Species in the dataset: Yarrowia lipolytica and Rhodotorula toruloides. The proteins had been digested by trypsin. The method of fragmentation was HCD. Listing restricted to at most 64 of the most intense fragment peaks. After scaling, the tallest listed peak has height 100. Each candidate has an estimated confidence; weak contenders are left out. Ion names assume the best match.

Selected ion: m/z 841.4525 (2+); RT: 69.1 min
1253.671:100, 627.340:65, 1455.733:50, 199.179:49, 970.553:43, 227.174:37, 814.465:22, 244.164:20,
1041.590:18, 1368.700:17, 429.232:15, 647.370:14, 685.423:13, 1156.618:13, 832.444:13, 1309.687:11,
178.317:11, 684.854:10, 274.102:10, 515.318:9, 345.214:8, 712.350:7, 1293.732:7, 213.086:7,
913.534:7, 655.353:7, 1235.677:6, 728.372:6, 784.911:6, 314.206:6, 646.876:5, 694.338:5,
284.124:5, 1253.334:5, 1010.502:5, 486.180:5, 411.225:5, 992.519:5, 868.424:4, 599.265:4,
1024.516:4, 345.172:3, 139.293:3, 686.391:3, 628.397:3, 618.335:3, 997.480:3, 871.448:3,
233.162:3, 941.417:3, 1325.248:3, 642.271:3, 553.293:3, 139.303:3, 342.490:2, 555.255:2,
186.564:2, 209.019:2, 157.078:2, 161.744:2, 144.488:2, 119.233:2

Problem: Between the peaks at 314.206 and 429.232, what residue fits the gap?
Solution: Subtraction gives 115.026, which matches the residue mass of aspartate (D) (115.027).

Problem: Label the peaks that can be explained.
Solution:
y2 +PK: 244.164
y3 +T: 345.214
y5 +GL: 515.318
y6 +L: 628.397
y7 +G: 685.423
y8 +E: 814.465
y9 +V: 913.534
y10 +G: 970.553
y11 +A: 1041.590
y12 +D: 1156.618
y13 +P: 1253.671
y13^2+: 627.340
y14 +D: 1368.700
y14^2+: 684.854
y15 +S: 1455.733
y15^2+: 728.372
y16^2+ +L: 784.911
b2 +IL: 227.174
b3 +S: 314.206
b4 +D: 429.232
b7 +PDA: 712.350
b10 +GVE: 997.480
y13-H2O^2+: 618.335
b4-H2O: 411.225
b7-H2O: 694.338
a2: 199.179
parent-H2O^2+: 832.444
int DP: 213.086
int PDA: 284.124

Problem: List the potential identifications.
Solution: ILSDPDAGVEGLGLTPK (confident, 99%)

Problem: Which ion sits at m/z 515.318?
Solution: m/z 515.318 is labelled y5, which refers to the last 5 residues (GLTPK), charge 1+.